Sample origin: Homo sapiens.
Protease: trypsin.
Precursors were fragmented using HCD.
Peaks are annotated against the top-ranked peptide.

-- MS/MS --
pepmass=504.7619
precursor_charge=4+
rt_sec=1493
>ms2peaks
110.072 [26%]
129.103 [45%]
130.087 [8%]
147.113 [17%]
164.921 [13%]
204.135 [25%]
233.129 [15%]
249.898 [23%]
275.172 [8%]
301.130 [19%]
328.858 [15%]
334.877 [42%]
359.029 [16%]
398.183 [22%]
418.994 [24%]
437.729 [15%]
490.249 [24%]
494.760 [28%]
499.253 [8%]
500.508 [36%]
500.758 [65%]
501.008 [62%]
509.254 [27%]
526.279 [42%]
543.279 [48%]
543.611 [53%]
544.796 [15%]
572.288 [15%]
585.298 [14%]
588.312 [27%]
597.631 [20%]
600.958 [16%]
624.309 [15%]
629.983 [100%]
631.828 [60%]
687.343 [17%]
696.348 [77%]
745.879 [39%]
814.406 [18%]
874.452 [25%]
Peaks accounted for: 147.113: y1 +K, 204.135: y2 +G, 275.172: y3 +A, 874.452: y8, 437.729: y8++, 544.796: y10++ +TL, 588.312: y11++ +S, 631.828: y12++ +S, 696.348: y13++ +E, 745.879: y14++ +V, 814.406: y15++ +H, 543.279: y15+++, 597.631: y16+++ +Y, 629.983: y17+++ +P, 526.279: b4, 129.103: y1-H2O, 130.087: y1-NH3, 687.343: y13-H2O++, 509.254: b4-NH3, 500.508: parent-NH3++++, 301.130: int(YH), 398.183: int(PYH), 110.072: Imm-H, 500.758: parent-NH3++++ isotope, 501.008: parent-NH3++++ 2nd isotope, 543.611: y15+++ isotope
ID: KPYHVESSTLSNRNQAGK 99%
PTMs: none | Calculated mass: 2015.0185 Da | Error: +0.0 ppm | Intensity explained: 77% | Cleavages seen: 12 of 17 | Taxon: Homo sapiens | Observed mass: 2015.018 Da | Order not fixed by the main ion series: T9-L10, S11-Q15